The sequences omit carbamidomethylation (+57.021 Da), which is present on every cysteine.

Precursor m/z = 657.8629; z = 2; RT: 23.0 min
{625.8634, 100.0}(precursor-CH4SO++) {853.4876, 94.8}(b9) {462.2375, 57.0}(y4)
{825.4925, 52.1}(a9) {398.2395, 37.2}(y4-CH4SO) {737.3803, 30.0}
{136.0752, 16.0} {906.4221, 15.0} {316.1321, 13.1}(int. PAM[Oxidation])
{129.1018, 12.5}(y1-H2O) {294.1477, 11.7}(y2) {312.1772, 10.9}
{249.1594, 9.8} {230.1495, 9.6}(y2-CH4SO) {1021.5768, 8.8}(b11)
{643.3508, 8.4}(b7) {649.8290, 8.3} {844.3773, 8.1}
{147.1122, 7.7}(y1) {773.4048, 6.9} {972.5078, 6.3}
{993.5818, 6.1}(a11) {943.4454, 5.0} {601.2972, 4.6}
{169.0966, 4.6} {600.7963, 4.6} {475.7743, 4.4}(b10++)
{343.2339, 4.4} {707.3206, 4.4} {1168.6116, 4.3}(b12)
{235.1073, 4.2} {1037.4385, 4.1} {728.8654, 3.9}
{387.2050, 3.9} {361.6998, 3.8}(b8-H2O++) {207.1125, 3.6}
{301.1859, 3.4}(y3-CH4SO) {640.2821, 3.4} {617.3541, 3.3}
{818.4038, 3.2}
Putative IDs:
1. RAVAGTSPIPAM[Oxidation]K [90%]
Modifications: oxidation on M12
Error: -1.0 ppm
Matched intensity: 72%
Precursor neutral mass: 1313.711 Da
Order taken from the database: R1-S7, P8-I9

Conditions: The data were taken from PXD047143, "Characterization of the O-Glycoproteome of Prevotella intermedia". The sample originates from Prevotella intermedia ATCC 25611 = DSM 20706. Protease: trypsin. Recorded on Orbitrap Fusion Lumos.